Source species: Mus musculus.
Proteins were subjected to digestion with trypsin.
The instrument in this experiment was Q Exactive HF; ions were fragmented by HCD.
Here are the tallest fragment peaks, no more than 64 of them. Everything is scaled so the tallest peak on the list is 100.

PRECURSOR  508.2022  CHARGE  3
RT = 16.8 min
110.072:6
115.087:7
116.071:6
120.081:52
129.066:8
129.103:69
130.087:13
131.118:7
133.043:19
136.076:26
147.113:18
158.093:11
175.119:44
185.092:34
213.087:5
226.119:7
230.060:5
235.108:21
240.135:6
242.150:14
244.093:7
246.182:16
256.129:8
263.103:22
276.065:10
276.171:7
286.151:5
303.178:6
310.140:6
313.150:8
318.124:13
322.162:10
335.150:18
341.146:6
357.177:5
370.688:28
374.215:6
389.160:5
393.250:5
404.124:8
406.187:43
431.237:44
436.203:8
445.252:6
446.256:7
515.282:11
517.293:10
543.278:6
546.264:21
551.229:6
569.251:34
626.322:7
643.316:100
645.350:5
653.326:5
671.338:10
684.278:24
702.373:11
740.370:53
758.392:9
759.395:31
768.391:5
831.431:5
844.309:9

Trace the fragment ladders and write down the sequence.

With a charge of 3+, the precursor at m/z 508.2022 amounts to 1521.585 Da as a neutral molecule.

y series, reading in from the C-terminus, initial value water plus a proton (19.018):
y1 175.119: +156.101 = R
y2 335.150: +160.031 = C(+57.02)
y3 406.187: +71.037 = A
y4 569.251: +163.064 = Y
y5 684.278: +115.027 = D
y6 844.309: +160.031 = C(+57.02)
Remaining mass between the last y ion and MH+: 678.28 = unidentified residues

b ladder from the N-terminus, baseline proton = 1.007:
b2 276.171: +275.164 = tentatively F + K, order unknown
b3 436.203: +160.032 = C(+57.02)
b4 551.229: +115.026 = D

Across the two ladders, b 551.229 to the complement of y 844.309: 128.06 = Q

Sequence with mass gaps: [275.164 Da]C(+57.02)DQC(+57.02)DYAC(+57.02)R.

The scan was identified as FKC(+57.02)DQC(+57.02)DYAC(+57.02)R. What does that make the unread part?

FK weighs 275.163, for the gap of 275.164.
Total: 1521.580 Da calculated, 1521.585 Da from the precursor.

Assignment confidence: near certain, 98%
Peak annotations: imm. F = 120.081 | imm. C(cam) = 133.043 | imm. Y = 136.076 | y1-NH3 = 158.093 | y1 = 175.119 | b2 = 276.171 | y2-NH3 = 318.124 | y2 = 335.150 | y3-NH3 = 389.160 | internal-C(+57.02)DQ = 404.124 | y3 = 406.187 | b3 = 436.203 | b4 = 551.229 | y4 = 569.251 | y5 = 684.278 | y6 = 844.309